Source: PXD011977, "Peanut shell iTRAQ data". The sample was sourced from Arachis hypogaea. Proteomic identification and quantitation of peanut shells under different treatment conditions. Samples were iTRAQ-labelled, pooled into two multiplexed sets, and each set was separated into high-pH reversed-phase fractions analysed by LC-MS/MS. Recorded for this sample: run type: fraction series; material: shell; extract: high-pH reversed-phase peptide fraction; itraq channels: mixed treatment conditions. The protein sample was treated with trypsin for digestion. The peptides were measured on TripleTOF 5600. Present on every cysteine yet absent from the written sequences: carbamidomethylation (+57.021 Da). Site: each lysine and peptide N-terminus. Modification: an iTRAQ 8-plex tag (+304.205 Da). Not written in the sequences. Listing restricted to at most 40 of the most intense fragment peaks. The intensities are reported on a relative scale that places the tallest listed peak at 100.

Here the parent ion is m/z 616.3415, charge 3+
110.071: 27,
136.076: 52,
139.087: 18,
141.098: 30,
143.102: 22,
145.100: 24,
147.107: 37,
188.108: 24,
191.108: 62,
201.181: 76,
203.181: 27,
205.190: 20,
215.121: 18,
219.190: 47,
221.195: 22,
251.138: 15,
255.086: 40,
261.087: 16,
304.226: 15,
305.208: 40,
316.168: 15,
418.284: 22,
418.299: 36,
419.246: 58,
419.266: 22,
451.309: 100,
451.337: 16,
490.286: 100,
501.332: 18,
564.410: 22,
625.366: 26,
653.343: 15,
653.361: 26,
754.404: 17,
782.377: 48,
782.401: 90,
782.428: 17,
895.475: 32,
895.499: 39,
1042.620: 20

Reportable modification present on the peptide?
No, none to report.

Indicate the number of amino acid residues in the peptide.
The peptide has 10 residues.

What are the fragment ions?
y2 564.410; b2 490.286; b3 653.361; b4 782.401; b5 895.475; a3 625.366; a4 754.404; imm. Y 136.076

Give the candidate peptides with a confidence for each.
1. NAYELMEQIK (near certain, 99%)

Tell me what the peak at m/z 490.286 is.
You are looking at b2 at m/z 490.286, which corresponds to the first 2 residues (NA), charge 1+.

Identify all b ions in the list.
b2, b3, b4 and b5.

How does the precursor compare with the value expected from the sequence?
Calculated m/z 616.3446 implies an error of -5.0 ppm.